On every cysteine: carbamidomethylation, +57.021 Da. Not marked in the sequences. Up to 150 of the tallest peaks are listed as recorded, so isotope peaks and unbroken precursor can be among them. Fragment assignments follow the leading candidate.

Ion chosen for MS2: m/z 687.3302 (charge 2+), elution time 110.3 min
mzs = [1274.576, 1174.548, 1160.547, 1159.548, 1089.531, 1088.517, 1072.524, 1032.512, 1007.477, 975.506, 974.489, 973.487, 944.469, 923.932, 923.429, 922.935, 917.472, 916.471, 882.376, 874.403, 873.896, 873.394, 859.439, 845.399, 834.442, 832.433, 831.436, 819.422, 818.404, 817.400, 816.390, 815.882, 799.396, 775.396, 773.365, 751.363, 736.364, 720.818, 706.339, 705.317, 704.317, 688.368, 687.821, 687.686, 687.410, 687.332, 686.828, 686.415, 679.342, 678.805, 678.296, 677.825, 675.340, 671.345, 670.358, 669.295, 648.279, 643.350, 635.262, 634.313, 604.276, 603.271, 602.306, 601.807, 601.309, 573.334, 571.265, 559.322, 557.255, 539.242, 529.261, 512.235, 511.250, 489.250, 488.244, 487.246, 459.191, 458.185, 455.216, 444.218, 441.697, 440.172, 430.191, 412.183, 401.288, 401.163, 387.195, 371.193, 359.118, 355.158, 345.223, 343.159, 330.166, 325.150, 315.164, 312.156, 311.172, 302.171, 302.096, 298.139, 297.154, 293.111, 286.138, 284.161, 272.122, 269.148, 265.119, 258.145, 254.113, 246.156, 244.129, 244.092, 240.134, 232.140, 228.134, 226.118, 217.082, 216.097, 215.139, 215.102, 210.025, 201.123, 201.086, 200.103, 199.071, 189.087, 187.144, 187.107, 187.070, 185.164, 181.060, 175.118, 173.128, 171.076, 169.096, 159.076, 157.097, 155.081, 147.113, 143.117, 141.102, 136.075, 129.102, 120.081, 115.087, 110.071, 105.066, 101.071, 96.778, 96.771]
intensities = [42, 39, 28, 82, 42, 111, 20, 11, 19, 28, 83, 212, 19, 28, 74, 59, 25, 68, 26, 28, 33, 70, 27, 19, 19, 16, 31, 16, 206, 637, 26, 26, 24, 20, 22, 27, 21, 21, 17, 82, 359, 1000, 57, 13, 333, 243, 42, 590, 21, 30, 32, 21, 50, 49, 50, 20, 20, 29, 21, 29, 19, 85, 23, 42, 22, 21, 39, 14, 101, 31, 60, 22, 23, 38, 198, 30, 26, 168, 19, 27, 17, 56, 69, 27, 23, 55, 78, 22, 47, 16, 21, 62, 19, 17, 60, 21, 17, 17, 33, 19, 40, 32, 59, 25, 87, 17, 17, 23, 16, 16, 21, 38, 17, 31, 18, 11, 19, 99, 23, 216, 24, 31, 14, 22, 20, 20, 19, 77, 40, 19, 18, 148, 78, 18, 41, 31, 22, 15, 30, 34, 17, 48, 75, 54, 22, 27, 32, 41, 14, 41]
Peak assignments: 129.10 [internal-GV-CO], 157.10 [internal-GV], 159.08 [internal-DA-CO], 175.12 [y_1], 187.07 [internal-DA], 187.11 [a_2], 187.14 [internal-IT-CO], 189.09 [internal-TD-CO], 199.07 [internal-TD-H2O], 215.10 [b_2], 215.14 [internal-IT], 217.08 [internal-TD], 244.09 [internal-ADG], 258.15 [a_3], 272.12 [internal-DGV], 286.14 [b_3], 302.10 [internal-DAD], 312.16 [internal-ITD-H2O], 330.17 [internal-ITD], 343.16 [internal-ADGV], 359.12 [internal-DADG], 387.20 [y_3], 401.16 [b_4], 430.19 [a_5], 440.17 [b_5-H2O], 458.19 [b_5], 459.19 [b_5 13C], 487.25 [y_9^2], 488.24 [y_4], 489.25 [y_4 13C], 529.26 [a_6], 539.24 [b_6-H2O], 557.26 [b_6], 603.27 [y_5], 604.28 [y_5 13C], 687.33 [p^2], 704.32 [y_6], 705.32 [y_6 13C], 799.40 [y_7-H2O], 817.40 [y_7], 818.40 [y_7 13C], 916.47 [y_8], 917.47 [y_8 13C], 973.49 [y_9], 974.49 [y_9 13C], 1088.52 [y_10], 1159.55 [y_11], 1160.55 [y_11 13C], 1274.58 [y_12]
Sequences that fit:
1. VDADGVITDTPDR (confidence 99%)
Modified residues: none | Formula: C56H92N16O24 | Intensity explained: 48% | Cleavages seen: 11 of 12 | Observed mass: 1372.646 Da

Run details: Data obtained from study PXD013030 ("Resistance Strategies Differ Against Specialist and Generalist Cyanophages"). Recorded for this sample: organism: Synechococcus; treatment: cyanophage infection. Protease used: trypsin. The measurements used Q Exactive as the mass spectrometer and HCD for fragmentation.